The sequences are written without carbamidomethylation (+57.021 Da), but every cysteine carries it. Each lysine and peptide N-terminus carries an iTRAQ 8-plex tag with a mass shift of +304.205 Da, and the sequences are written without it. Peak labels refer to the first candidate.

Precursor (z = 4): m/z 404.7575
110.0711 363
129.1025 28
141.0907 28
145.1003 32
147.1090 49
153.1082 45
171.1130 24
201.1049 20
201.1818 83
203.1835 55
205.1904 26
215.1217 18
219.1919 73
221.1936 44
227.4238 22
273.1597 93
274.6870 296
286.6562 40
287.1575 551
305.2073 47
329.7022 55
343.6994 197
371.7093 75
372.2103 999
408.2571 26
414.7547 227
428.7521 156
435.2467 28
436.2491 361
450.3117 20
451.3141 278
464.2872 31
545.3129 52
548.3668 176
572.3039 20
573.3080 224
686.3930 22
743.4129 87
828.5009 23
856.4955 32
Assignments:
451.3141 y1 +K
548.3668 y2 +P
274.6870 y2++
436.2491 b1 +M
573.3080 b2 +H
287.1575 b2++
686.3930 b3 +L
343.6994 b3++
743.4129 b4 +G
372.2103 b4++
856.4955 b5 +L
428.7521 b5++
408.2571 a1
545.3129 a2
828.5009 a5
171.1130 LG internal
110.0711 H immonium
Call: MHLGLVIPK (prob. 0.99)
Modifications: only the fixed ones
Formula: C61[13C]14H130N18[15N]2O16S
Theoretical neutral mass: 1615.0105 Da
Precursor error: -5.9 ppm
Source protein: Aspartyl/asparaginyl beta-hydroxylase (ASPH, A0A452GAT4)
Neutral mass: 1615.001 Da

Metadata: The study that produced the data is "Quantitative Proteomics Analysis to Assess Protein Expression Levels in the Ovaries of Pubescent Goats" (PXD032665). Organism: Capra hircus. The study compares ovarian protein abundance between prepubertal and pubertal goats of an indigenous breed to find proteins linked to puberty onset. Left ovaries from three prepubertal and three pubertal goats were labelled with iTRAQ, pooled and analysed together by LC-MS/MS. Recorded for this sample: strain: Anhui white goat; material: ovary; itraq mix: prepubertal and pubertal ovaries. The protease here was trypsin. Instrument | Q Exactive HF.